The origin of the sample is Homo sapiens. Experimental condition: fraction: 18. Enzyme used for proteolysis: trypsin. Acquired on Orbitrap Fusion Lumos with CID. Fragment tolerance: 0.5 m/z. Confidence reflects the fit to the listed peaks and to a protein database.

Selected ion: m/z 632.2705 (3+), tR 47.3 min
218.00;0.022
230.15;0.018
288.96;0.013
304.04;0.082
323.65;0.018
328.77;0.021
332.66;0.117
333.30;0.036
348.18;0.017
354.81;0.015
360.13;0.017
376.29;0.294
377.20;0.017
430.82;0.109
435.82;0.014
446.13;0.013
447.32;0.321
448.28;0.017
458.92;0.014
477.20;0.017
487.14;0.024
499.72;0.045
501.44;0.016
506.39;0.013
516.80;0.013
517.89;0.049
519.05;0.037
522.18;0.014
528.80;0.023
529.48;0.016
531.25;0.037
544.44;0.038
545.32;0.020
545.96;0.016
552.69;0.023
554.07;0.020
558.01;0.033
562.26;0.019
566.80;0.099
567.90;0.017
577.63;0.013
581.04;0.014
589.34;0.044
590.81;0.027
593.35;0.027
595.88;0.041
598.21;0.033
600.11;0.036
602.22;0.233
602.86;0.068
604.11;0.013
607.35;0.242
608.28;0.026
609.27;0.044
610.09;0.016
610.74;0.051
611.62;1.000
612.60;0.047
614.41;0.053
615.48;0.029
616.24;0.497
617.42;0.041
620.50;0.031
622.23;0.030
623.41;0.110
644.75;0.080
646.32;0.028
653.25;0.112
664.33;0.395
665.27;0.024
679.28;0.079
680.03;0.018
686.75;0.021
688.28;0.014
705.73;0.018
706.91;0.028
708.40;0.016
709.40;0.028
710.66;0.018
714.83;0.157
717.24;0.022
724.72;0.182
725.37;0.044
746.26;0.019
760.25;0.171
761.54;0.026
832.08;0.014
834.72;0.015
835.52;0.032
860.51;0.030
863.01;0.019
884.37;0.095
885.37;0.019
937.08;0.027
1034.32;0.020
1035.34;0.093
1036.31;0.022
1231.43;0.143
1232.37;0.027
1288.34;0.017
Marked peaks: 376.29 y(1), 447.32 y(2), 607.35 y(3), 304.04 y(3) 2+, 664.33 y(4), 332.66 y(4) 2+, 860.51 y(6), 430.82 y(6) 2+, 884.37 b(5), 1035.34 b(6), 566.80 b(7) 2+, 1231.43 b(8), 616.24 b(8) 2+, 644.75 b(9) 2+, 724.72 b(10) 2+, 760.25 b(11) 2+, 589.34 y(3)-H2O, 646.32 y(4)-H2O, 609.27 a(3), 377.20 y(1) 13C, 448.28 y(2) 13C, 608.28 y(3) 13C, 665.27 y(4) 13C, 885.37 b(5) 13C, 1036.31 b(6) 13C, 1232.37 b(8) 13C
Suggested sequence: [TMT6plex]-SC[Carbamidomethyl]C[Carbamidomethyl]SC[Carbamidomethyl]C[Trioxidation]PVGC[Carbamidomethyl]AK[TMT6plex] - 90%
Mass error: -1.1 ppm | Intensity explained: 49% | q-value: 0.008 | Measured neutral mass: 1893.790 Da | Order not fixed by the main ion series: S1-C5